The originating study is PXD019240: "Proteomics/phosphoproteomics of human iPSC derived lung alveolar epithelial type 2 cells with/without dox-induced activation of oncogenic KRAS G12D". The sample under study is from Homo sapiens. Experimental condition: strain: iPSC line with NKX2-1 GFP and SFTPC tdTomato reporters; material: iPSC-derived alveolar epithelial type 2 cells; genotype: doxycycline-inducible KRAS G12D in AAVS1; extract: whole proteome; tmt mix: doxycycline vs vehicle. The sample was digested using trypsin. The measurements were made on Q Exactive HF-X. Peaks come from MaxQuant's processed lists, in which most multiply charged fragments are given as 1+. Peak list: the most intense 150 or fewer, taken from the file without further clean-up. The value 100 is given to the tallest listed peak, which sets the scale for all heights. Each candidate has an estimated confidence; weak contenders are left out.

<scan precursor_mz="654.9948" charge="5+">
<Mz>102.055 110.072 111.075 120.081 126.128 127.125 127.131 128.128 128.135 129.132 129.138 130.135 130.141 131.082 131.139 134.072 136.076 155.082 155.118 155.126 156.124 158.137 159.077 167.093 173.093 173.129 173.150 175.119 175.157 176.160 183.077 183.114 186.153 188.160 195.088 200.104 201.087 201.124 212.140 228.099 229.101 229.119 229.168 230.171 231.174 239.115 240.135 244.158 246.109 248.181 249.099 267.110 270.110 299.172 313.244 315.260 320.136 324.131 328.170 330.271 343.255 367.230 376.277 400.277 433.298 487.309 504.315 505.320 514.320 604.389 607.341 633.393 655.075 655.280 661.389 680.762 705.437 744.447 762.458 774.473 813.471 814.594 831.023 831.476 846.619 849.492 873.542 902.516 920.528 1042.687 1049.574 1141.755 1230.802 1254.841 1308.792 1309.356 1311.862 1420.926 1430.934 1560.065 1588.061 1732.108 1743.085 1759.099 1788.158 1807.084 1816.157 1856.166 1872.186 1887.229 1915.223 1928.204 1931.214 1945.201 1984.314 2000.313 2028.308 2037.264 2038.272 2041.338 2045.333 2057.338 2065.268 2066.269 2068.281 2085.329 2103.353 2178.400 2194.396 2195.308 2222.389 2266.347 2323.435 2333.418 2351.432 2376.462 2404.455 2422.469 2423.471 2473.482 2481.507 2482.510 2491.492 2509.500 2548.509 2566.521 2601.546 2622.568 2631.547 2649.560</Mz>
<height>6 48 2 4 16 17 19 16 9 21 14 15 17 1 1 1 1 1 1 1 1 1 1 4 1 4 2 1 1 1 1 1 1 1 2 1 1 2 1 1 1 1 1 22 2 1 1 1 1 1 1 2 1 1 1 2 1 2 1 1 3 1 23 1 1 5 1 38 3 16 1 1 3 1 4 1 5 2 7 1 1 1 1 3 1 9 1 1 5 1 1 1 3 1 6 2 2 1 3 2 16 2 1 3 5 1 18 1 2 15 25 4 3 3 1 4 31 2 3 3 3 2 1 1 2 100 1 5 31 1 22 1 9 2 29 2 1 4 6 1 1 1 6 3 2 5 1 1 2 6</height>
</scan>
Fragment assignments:
102.055 E immonium
110.072 H immonium
111.075 H immonium 13C
120.081 F immonium
126.128 tag reporter
127.125 tag reporter
127.131 tag reporter
128.128 tag reporter
128.135 tag reporter
129.132 tag reporter
129.138 tag reporter
130.135 tag reporter
130.141 tag reporter
131.082 internal-AS-CO
131.139 tag reporter
159.077 internal-AS
167.093 internal-GH-CO
173.093 internal-EA-CO
173.129 internal-TV-CO
183.077 internal-EA-H2O
183.114 internal-TV-H2O
195.088 internal-GH
201.087 internal-EA
201.124 internal-TV
228.099 internal-SGT-H2O
229.101 internal-PM
229.119 internal-VE
230.171 whole tag
231.174 whole tag 13C
239.115 internal-HE-CO
244.158 y2-H2O++
246.109 internal-SGT
249.099 internal-HE-H2O
267.110 internal-HE
315.260 a1
324.131 internal-GHE
328.170 internal-PMV
343.255 b1
376.277 y1
400.277 b2
487.309 y2-H2O
505.320 y2
514.320 b3
604.389 y3
633.393 a4
661.389 b4
705.437 y4
744.447 y5-H2O
762.458 y5
774.473 b5
814.594 internal-VK(+229.16)K(+229.16)
831.476 y6-H2O
849.492 y6
873.542 b6
902.516 y7-H2O
920.528 y7
1049.574 y8
1230.802 b7
1560.065 a8
1588.061 b8
1788.158 a10
1816.157 b10
1887.229 a11
1915.223 b11
2000.313 a12
2028.308 b12
2057.338 a13
2085.329 b13
2194.396 a14
2222.389 b14
2323.435 a15
2333.418 b15-H2O
2351.432 b15
2404.455 b16-H2O
2422.469 b16
2423.471 b16 13C
2481.507 a17
2482.510 a17 13C
2491.492 b17-H2O
2509.500 b17
2548.509 b18-H2O
2566.521 b18
2649.560 b19-H2O
Peptide call: (+229.16)-IGNFIVK(+229.16)K(+229.16)PMVLGHEASGTVEK(+229.16)
Match confidence: very high, 99%
Mods: a TMT 6/10/11-plex tag on the N-terminus, a TMT 6/10/11-plex tag on K7, a TMT 6/10/11-plex tag on K8 and a TMT 6/10/11-plex tag on K22; Formula: C138[13C]16H256N32[15N]4O38S; Theoretical neutral mass: 3269.9345 Da; Precursor mass error: +0.9 ppm; Intensity explained: 89%; Cleavages seen: 20 of 21; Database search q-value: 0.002; Measured neutral mass: 3269.938 Da; Residues whose order the peaks leave open: P9-M10